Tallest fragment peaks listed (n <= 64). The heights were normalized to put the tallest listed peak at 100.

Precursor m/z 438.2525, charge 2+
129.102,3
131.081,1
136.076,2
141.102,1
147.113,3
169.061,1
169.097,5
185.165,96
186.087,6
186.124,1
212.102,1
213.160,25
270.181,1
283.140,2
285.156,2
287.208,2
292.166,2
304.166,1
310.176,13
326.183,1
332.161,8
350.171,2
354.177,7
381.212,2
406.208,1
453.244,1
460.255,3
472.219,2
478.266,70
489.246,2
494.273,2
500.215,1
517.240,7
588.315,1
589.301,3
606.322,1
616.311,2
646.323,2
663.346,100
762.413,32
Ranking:
- IVGQPAYK (confidence 0.99)
Chemical formula: C41H66N10O11
Calculated monoisotopic mass: 874.4913 Da
Bonds covered: 7 of 7
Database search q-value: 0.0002
Protein: Aldehyde-alcohol dehydrogenase (CLOSTASPAR_00305, C0CTK7)
Species: [Clostridium] asparagiforme
Observed mass: 874.490 Da
Order not shown by the fragments: none
Annotated peaks: y1 (147.113), y2 (310.176), y3 (381.212), y4 (478.266), y5 (606.322), y6 (663.346), y7 (762.413), b2 (213.160), b3 (270.181), y1-H2O (129.102), y2-H2O (292.166), y4-H2O (460.255), y5-NH3 (589.301), y6-NH3 (646.323), a2 (185.165), internal PA-CO (141.102), internal PA (169.097), internal GQ (186.087), internal GQP (283.140), internal VGQ (285.156), internal PAY (332.161), internal GQPA (354.177), immonium Y (136.076)

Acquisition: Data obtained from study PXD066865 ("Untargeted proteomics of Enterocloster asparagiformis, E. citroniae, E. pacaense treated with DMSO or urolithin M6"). Experimental condition: material: cell lysate; treatment: vehicle (DMSO); time: 4 h. Proteolytic enzyme: trypsin. Measured on Orbitrap Fusion.